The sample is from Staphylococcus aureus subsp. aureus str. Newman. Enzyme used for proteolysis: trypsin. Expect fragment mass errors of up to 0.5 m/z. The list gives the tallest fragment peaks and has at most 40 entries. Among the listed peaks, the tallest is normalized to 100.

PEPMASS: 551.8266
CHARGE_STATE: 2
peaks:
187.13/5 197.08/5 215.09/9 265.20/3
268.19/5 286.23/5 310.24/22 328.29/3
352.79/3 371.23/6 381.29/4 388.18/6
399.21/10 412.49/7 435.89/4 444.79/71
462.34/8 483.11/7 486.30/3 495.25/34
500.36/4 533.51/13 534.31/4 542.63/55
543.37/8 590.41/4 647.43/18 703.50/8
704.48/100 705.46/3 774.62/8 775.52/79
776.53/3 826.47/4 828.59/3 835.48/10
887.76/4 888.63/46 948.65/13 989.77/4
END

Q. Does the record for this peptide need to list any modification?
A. Yes, it has a heavy SILAC label on K11.

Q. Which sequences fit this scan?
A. ITIAGGQGHLK[+8.0142]
Confidence: 99%
Other candidates: none close

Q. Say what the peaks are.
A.
187.13	a2
197.08	b2-H2O
215.09	b2
268.19	y2
310.24	b3-H2O
328.29	b3
352.79	y7++
371.23	a4
381.29	b4-H2O
399.21	b4
444.79	y9++
462.34	y4
495.25	y10++ or b6-H2O
542.63	precursor-H2O++
590.41	y5
647.43	y6
704.48	y7
705.46	y7 isotope
775.52	y8
776.53	y8 isotope
835.48	b9
888.63	y9
948.65	b10
989.77	y10